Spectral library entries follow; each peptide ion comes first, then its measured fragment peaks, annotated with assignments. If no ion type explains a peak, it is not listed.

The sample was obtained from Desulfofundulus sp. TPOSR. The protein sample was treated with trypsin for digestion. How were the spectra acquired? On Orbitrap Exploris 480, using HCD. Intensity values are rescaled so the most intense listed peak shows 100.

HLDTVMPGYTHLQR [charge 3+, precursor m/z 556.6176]
(104.053;43) <immonium M>, (110.072;99) <immonium H>, (136.076;40) <immonium Y>, (175.120;72) <y(1)>, (223.157;41) <a(2)>,
(251.151;41) <b(2)>, (277.167;13) <y(4)^2>, (286.156;16) <y(2)-17>, (416.265;15) <y(3)>, (467.224;21) <b(4)>,
(486.260;89) <y(8)^2>, (551.784;15) <y(9)^2>, (553.326;29) <y(4)>, (566.296;43) <b(5)>, (654.372;31) <y(5)>,
(697.334;40) <b(6)>, (700.336;19) <y(12)-18^2>, (874.453;34) <y(7)>, (971.507;100) <y(8)>
Assignment confidence: 99%